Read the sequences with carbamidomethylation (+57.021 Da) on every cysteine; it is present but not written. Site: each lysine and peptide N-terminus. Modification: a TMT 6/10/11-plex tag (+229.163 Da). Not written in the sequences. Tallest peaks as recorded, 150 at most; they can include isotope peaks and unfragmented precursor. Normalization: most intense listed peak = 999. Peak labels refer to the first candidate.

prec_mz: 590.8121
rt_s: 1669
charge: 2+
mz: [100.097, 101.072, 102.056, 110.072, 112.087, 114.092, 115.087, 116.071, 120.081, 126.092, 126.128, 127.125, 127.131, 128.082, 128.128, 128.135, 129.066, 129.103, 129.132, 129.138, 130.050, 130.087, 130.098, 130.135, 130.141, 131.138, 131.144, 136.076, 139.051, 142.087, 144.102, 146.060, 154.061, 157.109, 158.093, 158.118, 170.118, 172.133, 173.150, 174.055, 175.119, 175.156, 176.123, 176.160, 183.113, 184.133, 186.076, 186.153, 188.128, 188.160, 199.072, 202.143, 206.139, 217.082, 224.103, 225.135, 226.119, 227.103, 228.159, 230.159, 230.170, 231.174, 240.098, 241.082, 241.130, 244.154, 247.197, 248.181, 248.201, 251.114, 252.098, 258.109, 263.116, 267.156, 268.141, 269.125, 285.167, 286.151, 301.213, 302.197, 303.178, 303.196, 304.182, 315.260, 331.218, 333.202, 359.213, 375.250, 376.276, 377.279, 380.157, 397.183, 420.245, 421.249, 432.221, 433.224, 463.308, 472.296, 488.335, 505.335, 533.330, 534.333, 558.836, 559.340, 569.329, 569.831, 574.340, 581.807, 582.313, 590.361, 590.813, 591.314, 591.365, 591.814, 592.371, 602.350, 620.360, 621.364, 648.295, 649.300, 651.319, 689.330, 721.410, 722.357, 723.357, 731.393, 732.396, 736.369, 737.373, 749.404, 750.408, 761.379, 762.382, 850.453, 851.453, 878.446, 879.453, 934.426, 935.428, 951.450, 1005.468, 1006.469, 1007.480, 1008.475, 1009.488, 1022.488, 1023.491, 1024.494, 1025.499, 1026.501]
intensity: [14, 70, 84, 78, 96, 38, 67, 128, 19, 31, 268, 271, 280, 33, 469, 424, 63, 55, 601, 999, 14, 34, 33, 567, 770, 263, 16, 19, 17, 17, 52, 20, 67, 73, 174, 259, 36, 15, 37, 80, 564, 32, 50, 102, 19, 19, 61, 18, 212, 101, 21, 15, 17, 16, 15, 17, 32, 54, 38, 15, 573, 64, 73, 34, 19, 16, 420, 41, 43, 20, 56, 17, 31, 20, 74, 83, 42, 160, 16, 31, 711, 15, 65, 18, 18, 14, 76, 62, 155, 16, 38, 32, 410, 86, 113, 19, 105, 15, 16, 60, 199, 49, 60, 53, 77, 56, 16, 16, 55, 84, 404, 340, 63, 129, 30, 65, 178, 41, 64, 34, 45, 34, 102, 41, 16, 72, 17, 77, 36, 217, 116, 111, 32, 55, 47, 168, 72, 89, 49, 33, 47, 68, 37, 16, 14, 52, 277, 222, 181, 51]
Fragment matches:
ion	m/z
y1 +R	175.119
y2 +Q	303.178
y3 +E	432.221
y5 +SE	648.295
y6 +L	761.379
b1 +W[Trp->Kynurenin]	420.245
b2 +L	533.330
b3 +S	620.360
b4 +E	749.404
b5 +E	878.446
y1-H2O	157.109
y1-NH3	158.093
y2-H2O	285.167
y2-NH3	286.151
b3-H2O	602.350
b4-H2O	731.393
a2	505.335
a4	721.410
a5	850.453
prec-H2O++	581.807
prec++	590.813
immonium Q	101.072
immonium E	102.056
immonium R-NH3	112.087
intact tag	230.170
tag reporter	126.128
tag reporter	127.125
tag reporter	127.131
tag reporter	128.128
tag reporter	128.135
tag reporter	129.132
tag reporter	129.138
tag reporter	130.135
tag reporter	130.141
tag reporter	131.138
tag reporter	131.144
y1 M+1	176.123
intact tag M+1	231.174
y2 M+1	304.182
b1 M+1	421.249
y3 M+1	433.224
b2 M+1	534.333
prec++ M+1	591.314
prec++ M+2	591.814
b3 M+1	621.364
y5 M+1	649.300
b4-H2O M+1	732.396
b4 M+1	750.408
y6 M+1	762.382
a5 M+1	851.453
b5 M+1	879.453
Ranked matches:
- W[Trp->Kynurenin]LSEEQR (90%)
Mods: oxidation to kynurenine on W1
Elemental formula: C48[13C]4H82N13[15N]O17
Theoretical neutral mass: 1179.6087 Da
Precursor error: +0.8 ppm
Cleavages seen: 6 of 6
Protein: Complement C5 (C5, P06684)

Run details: Sample: Mus musculus. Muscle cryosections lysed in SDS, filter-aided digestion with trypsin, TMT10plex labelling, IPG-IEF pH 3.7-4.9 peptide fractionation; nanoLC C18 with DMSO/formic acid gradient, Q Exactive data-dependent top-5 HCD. Sample conditions: strain: C57BL/6 background; material: tibialis anterior muscle; health: mixed: healthy and Duchenne muscular dystrophy models; multiplexed genotypes: wild type, mdx, mdx52 (3 mice each); fraction: IEF fraction 47. Digestion was done with trypsin. Instrument: Q Exactive (fragmentation by HCD).